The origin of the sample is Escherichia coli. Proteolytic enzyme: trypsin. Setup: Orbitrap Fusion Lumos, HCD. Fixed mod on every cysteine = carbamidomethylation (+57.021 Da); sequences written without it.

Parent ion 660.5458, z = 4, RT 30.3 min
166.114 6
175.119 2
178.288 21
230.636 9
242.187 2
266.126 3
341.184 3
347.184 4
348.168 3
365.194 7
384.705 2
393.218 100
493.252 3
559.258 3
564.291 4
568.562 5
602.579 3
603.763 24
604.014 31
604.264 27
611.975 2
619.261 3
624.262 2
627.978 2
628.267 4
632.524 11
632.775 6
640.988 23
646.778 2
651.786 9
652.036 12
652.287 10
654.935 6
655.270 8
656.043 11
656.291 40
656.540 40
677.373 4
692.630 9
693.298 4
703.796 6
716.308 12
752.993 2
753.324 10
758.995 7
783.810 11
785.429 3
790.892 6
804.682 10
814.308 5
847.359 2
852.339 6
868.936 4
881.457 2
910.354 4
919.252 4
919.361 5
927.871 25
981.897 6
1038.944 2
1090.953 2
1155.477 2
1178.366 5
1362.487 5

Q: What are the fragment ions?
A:
175.12: y1
166.11: y2++
230.64: y3++
785.43: y6
393.22: y6++
559.26: y9++
703.80: y11++
783.81: y12++
852.34: y13++
568.56: y13+++
981.90: y16++
654.94: y16+++
692.63: y17+++
716.31: y18+++
759.00: y19+++
804.68: y20+++
603.76: y20++++
365.19: b3
493.25: b4
564.29: b5
677.37: b6
927.87: b16++
384.71: y6-NH3++
347.18: b3-H2O
348.17: b3-NH3
753.32: b13-NH3++
919.36: b16-NH3++
656.04: prec-H2O++++
656.29: prec-NH3++++
266.13: HQ internal
604.01: y20++++ M+1
604.26: y20++++ M+2
655.27: y16+++ M+1
656.54: prec-NH3++++ M+1

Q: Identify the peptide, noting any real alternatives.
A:
#1 LNHQAISATHCCECGDPIDERR: 99%